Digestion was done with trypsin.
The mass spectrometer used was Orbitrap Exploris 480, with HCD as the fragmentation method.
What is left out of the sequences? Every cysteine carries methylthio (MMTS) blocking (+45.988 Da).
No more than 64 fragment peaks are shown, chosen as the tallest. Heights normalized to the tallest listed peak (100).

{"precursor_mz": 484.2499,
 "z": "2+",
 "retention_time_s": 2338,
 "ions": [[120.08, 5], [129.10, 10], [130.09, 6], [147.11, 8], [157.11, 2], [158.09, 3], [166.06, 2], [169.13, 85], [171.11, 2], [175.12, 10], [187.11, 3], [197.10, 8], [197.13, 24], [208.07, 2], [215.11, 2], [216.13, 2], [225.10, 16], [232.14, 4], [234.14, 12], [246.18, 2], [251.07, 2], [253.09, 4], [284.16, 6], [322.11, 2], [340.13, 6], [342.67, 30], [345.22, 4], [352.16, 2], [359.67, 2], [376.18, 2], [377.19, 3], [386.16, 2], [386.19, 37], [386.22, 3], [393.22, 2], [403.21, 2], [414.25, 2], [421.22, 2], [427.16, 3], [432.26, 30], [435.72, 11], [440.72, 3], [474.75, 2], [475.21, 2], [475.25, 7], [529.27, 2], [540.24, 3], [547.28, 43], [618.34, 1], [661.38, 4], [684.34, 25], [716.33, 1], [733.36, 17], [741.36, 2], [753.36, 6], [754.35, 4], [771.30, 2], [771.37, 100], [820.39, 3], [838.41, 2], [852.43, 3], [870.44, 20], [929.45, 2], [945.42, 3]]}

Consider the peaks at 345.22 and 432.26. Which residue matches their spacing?
The residue mass of serine (S) is 87.03, which matches the gap of 87.04.

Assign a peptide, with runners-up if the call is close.
PVSHDSLGR
P(correct): 99%

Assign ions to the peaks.
m/z 157.11: y1-18
m/z 158.09: y1-17
m/z 169.13: a2
m/z 171.11: internal LG
m/z 175.12: y1
m/z 187.11: internal VS
m/z 197.10: internal SH-28
m/z 197.13: b2
m/z 215.11: y2-17
m/z 225.10: internal SH
m/z 232.14: y2
m/z 253.09: internal HD
m/z 284.16: b3
m/z 322.11: internal SHD-18
m/z 340.13: internal SHD
m/z 342.67: y6^2+
m/z 345.22: y3
m/z 377.19: y7-18^2+
m/z 386.19: y7^2+
m/z 393.22: a4
m/z 403.21: b4-18
m/z 414.25: y4-18
m/z 421.22: b4
m/z 427.16: internal SHDS
m/z 432.26: y4
m/z 435.72: y8^2+
m/z 475.25: prec-18^2+
m/z 529.27: y5-18
m/z 547.28: y5
m/z 684.34: y6
m/z 753.36: y7-18
m/z 754.35: y7-17
m/z 771.37: y7
m/z 852.43: y8-18
m/z 870.44: y8

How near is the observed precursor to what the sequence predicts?
-3.1 ppm, based on a calculated m/z of 484.2514.